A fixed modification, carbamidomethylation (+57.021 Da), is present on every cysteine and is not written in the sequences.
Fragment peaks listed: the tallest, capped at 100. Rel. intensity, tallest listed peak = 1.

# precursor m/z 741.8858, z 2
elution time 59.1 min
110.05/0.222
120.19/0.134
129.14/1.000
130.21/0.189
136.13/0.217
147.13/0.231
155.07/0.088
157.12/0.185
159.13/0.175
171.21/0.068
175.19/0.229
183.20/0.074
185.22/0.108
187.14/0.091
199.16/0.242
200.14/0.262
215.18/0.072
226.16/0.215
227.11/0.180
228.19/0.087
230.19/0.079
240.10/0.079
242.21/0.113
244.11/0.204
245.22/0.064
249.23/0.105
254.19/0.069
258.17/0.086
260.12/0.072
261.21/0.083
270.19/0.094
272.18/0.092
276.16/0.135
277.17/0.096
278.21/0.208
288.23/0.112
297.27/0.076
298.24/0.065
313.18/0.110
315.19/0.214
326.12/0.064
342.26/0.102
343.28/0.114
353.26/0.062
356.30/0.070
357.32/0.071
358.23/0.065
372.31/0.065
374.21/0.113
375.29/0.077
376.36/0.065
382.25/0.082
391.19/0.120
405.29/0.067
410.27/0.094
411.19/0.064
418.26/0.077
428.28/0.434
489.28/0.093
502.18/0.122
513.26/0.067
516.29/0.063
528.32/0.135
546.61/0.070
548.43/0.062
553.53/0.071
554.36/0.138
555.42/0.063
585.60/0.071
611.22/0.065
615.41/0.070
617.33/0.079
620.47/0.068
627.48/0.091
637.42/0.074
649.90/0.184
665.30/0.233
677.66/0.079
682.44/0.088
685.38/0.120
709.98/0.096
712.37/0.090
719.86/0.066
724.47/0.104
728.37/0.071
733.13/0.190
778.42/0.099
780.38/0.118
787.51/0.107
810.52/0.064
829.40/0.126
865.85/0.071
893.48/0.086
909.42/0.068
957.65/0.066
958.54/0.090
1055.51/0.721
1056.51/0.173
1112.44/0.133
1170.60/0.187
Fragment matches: 147.13 [y1], 278.21 [y2], 391.19 [y3], 554.36 [y4], 682.44 [y5], 829.40 [y6], 958.54 [y7], 1055.51 [y8], 528.32 [y8++], 1170.60 [y9], 649.90 [y10++], 685.38 [y11++], 185.22 [b2], 313.18 [b3], 428.28 [b4], 129.14 [y1-H2O], 260.12 [y2-H2O], 374.21 [y3-NH3], 410.27 [b4-H2O], 637.42 [b6-NH3], 157.12 [a2], 733.13 [precursor-H2O++], 120.19 [imm F], 136.13 [imm Y], 555.42 [y4 13C], 1056.51 [y8 13C]
Suggested sequence: IAKDPEFQYIMK
Assignment confidence: 0.99
Mods: none; Calculated monoisotopic mass: 1481.7588 Da; Bond coverage: 11 of 11

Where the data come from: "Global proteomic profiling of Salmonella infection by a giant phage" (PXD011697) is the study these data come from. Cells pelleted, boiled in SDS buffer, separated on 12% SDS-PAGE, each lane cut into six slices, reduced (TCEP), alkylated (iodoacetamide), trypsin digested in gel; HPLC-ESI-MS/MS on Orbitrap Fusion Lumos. Experimental condition: organism: Salmonella enterica serovar Typhimurium; material: cells; medium: M9CA medium with glucose. The peptides result from digestion with trypsin. For these measurements the instrument was Orbitrap Fusion Lumos. Expect fragment mass errors of up to 0.5 m/z.